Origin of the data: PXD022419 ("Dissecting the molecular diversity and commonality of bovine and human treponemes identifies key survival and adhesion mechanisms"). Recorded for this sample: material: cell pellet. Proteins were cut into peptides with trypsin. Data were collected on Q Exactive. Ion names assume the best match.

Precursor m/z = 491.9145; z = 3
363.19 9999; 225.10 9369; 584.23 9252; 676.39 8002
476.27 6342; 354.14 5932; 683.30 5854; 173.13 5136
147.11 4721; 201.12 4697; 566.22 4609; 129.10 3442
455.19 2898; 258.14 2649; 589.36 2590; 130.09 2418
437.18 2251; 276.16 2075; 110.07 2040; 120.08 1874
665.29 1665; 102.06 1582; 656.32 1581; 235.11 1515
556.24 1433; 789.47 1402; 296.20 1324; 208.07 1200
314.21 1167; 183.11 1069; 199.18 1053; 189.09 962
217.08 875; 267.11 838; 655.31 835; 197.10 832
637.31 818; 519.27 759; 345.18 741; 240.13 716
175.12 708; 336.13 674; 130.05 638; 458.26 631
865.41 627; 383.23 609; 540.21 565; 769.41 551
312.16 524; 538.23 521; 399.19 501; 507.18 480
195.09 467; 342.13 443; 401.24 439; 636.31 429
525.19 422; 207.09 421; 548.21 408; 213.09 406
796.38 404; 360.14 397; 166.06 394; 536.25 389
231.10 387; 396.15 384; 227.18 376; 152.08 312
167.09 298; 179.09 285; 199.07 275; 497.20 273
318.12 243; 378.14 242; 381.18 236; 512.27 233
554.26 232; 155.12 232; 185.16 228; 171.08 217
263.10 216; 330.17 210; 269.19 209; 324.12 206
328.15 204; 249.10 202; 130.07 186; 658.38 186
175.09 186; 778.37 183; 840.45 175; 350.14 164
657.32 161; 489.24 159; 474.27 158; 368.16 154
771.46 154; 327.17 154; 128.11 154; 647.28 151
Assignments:
y1 175.12
y4 519.27
y5 656.32
y6 769.41
y7 840.45
b2 263.10
y9-H2O²⁺ 512.27
a2 235.11
imm(H) 110.07
imm(F) 120.08
Ranking:
1. DFLGNSALHAC[+57.0215]IR: 0.90
Molecular formula: C63H100N20O19S | Calculated mass: 1472.7194 Da | Precursor error: +1.5 ppm | Matched intensity: 7% | Bonds covered: 6 of 12 | Precursor neutral mass: 1472.722 Da | Order not shown by the fragments: D1-F2, L3-S6, A10-I12
Another precursor seems to contribute: SHETEVLSLISEK [z=3] - y1 147.11, b2 225.10, y2 276.16, b3 354.14, y3 363.19, b4 455.19, y4 476.27, b5 584.23, y5 589.36, y6 676.39, b6 683.30, y7 789.47, b7 796.38